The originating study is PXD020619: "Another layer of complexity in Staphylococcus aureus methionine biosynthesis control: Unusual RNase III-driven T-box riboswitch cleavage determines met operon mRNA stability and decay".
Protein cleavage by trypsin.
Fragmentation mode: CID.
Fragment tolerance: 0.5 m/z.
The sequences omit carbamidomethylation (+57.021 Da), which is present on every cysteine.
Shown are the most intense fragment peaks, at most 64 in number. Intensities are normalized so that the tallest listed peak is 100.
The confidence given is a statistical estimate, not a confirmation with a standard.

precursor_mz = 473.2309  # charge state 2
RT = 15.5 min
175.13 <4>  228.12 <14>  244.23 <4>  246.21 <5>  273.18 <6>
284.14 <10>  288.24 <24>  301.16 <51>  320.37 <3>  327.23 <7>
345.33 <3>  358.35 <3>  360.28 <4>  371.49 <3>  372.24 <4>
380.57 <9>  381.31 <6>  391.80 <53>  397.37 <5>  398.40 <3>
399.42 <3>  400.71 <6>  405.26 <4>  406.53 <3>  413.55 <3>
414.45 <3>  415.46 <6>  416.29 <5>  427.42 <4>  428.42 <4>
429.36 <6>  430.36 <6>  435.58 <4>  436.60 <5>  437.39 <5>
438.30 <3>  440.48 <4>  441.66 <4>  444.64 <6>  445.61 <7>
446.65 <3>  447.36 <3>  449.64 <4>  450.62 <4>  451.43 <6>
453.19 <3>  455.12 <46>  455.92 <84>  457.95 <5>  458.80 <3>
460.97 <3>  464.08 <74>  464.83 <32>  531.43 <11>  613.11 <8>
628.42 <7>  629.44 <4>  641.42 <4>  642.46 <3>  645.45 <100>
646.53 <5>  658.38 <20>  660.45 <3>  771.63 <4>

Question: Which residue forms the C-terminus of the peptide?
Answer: Arginine [R].

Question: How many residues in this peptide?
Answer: Residues: 7.

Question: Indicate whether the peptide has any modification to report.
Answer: No.

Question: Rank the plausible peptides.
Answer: YHNNEIR, secure

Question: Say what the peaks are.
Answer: y1 at 175.13, y2 at 288.24, y4 at 531.43, y5 at 645.45, y6^2+ at 391.80, b2 at 301.16, b5 at 658.38, y5-NH3 at 628.42, b2-NH3 at 284.14, b5-NH3 at 641.42, a2 at 273.18, precursor-H2O^2+ at 464.08, y5 iso1 at 646.53

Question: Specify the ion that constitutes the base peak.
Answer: mz=645.45; ion=y5; description=the last 5 residues (NNEIR), charge 1+

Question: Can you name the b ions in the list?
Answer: b2 and b5.